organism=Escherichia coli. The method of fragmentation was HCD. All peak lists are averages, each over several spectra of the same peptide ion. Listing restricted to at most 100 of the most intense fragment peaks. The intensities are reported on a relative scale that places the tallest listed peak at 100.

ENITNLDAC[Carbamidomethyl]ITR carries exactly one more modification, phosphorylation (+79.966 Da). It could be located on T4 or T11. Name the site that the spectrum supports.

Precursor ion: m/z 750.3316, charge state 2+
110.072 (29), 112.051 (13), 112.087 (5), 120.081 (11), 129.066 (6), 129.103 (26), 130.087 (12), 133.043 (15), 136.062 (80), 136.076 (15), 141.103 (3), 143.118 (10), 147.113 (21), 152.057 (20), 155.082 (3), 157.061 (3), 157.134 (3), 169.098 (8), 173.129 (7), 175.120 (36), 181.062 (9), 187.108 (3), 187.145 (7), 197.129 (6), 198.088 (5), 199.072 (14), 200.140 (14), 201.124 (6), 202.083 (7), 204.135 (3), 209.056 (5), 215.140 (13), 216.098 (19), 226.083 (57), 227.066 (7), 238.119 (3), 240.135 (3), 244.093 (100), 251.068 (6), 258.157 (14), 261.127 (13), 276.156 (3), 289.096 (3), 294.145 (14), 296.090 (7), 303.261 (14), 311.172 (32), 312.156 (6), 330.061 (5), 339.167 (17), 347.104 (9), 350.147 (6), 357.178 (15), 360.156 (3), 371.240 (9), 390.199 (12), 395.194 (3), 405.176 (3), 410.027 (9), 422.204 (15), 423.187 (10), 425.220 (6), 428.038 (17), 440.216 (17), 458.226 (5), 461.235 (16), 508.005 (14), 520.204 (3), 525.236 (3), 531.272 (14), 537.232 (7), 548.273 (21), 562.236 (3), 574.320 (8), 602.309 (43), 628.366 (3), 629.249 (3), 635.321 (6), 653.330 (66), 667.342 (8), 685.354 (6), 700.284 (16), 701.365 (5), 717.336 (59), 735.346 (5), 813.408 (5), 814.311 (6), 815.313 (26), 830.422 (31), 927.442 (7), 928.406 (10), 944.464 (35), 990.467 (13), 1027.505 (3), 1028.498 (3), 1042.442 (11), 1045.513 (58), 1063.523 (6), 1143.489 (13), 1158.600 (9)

Checked against y_5 at 700.284, y_6 at 815.313 and y_8 at 1042.442: T11 fits, no fit for T4. It is on T11, making the peptide ENITNLDAC[Carbamidomethyl]IT[Phospho]R.

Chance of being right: 0.99
Identified fragments: 175.120 y_1, 629.249 y_4, 700.284 y_5, 815.313 y_6, 928.406 y_7, 1042.442 y_8, 1143.489 y_9, 244.093 b_2, 357.178 b_3, 458.226 b_4, 685.354 b_6, 258.157 y_2-H3PO4, 371.240 y_3-H3PO4, 531.272 y_4-H3PO4, 602.309 y_5-H3PO4, 717.336 y_6-H3PO4, 830.422 y_7-H3PO4, 944.464 y_8-H3PO4, 1045.513 y_9-H3PO4, 1158.600 y_10-H3PO4, 226.083 b_2-H2O, 227.066 b_2-NH3, 339.167 b_3-H2O, 440.216 b_4-H2O, 667.342 b_6-H2O, 216.098 a_2, 187.145 int(IT-CO), 197.129 int(IT-H2O), 215.140 int(IT), 347.104 int(DAC[Carbamidomethyl]), 112.087 immonium R-NH3, 133.043 immonium C(cam)